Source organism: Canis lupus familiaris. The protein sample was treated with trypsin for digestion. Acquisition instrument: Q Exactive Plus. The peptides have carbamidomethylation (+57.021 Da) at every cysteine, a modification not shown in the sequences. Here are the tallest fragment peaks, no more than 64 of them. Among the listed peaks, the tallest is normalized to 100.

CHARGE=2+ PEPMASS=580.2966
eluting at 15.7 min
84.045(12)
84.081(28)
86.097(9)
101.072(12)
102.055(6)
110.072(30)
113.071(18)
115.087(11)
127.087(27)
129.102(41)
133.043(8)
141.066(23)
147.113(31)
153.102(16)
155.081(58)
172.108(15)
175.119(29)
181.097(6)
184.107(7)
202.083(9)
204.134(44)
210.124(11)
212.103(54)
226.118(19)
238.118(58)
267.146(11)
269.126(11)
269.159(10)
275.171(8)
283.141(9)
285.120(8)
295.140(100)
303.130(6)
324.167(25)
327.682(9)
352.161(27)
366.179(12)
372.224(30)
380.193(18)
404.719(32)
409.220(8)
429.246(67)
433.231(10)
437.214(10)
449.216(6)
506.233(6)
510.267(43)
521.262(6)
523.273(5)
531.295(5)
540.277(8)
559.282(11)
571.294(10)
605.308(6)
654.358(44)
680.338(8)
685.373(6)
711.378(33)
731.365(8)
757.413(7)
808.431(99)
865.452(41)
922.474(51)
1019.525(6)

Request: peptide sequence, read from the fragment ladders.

The precursor at m/z 580.2966 with charge 2+ has a neutral mass of 1158.579 Da.

For the y series, read from the C-terminus and start from water plus a proton (19.018):
y1 147.113: +128.095 = K
y2 204.134: +57.021 = G
y3 275.171: +71.037 = A
y4 372.224: +97.053 = P
y5 429.246: +57.022 = G
y7 654.358: +225.112 = a gap (could be P + Q, in either order)
y8 711.378: +57.020 = G
y9 808.431: +97.053 = P
y10 865.452: +57.021 = G
y11 922.474: +57.022 = G
y12 1019.525: +97.051 = P
Subtracting the last y ion from MH+: 140.06 = a gap of unknown composition

Series: b; read from: N-terminus; start: a proton (1.007):
b1 84.045: +83.038 = G with the terminal +26.02
b2 141.066: +57.021 = G
b3 238.118: +97.052 = P
b4 295.140: +57.022 = G
b5 352.161: +57.021 = G
b6 449.216: +97.055 = P
b7 506.233: +57.017 = G

Partial sequence: [Delta:H(2)C(2)]-GGPGGPG{225.112}GPAGK.

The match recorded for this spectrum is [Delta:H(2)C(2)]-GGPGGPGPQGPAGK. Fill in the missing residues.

225.112 = PQ (calculated 225.111)
Peptide mass: 1158.578 Da (calculated).

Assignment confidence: 90%
Assignments: [(84.045, "b1"), (84.081, "imm. K-NH3"), (101.072, "imm. Q"), (113.071, "a2"), (127.087, "GP-CO internal"), (129.102, "y1-H2O"), (141.066, "b2"), (147.113, "y1"), (155.081, "GP internal"), (204.134, "y2"), (210.124, "a3"), (212.103, "GPG internal"), (226.118, "PQ internal"), (238.118, "b3"), (267.146, "a4"), (269.126, "GPGG internal"), (275.171, "y3"), (283.141, "GPQ internal"), (295.140, "b4"), (324.167, "a5"), (327.682, "y7++"), (352.161, "b5"), (366.179, "PGGPG internal"), (372.224, "y4"), (380.193, "PGPQ internal"), (404.719, "y9++"), (429.246, "y5"), (433.231, "y10++"), (437.214, "PGPQG internal"), (449.216, "b6"), (506.233, "b7"), (510.267, "y12++"), (540.277, "y6-NH3"), (571.294, "prec-H2O++"), (654.358, "y7"), (711.378, "y8"), (808.431, "y9"), (865.452, "y10"), (922.474, "y11"), (1019.525, "y12")]